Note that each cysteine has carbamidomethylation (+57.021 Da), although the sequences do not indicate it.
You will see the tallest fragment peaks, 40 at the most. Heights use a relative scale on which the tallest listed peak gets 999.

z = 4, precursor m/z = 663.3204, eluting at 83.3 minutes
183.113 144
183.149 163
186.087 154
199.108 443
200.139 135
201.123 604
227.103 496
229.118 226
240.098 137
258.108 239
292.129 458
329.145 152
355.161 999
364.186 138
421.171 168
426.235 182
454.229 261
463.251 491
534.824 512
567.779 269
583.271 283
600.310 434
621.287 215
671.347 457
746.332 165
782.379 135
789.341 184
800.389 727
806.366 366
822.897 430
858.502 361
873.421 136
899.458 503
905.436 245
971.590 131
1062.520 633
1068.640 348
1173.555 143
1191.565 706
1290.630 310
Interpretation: SLYQEANVTPEQVEYVEAHGTGTK
Estimated probability: 99%
Runners-up: nothing close
Formula: C115H176N30O42 | Explained intensity: 84% | Bond coverage: 15 of 23
Annotated peaks:
mz,ion
463.25,y5
600.31,y6 +H
671.35,y7 +A
800.39,y8 +E
899.46,y9 +V
1062.52,y10 +Y
1191.57,y11 +E
1290.63,y12 +V
822.90,y15^2 +PEQ
873.42,y16^2 +T
201.12,b2 +SL
364.19,b3 +Y
621.29,b5 +QE
806.37,b7 +AN
905.44,b8 +V
1173.56,b21^2
782.38,y8-18
183.11,b2-18
789.34,b7-17
186.09,int AN
199.11,int TP
227.10,int PE
229.12,int VE
240.10,int QE-18
258.11,int QE
292.13,int YQ
329.15,int QEA
355.16,int PEQ
421.17,int YQE
454.23,int PEQV
583.27,int PEQVE
746.33,int PEQVEY

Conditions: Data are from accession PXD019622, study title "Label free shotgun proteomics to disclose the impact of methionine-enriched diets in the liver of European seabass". The analysed material came from Dicentrarchus labrax. Protease used: trypsin. Measured on Q Exactive.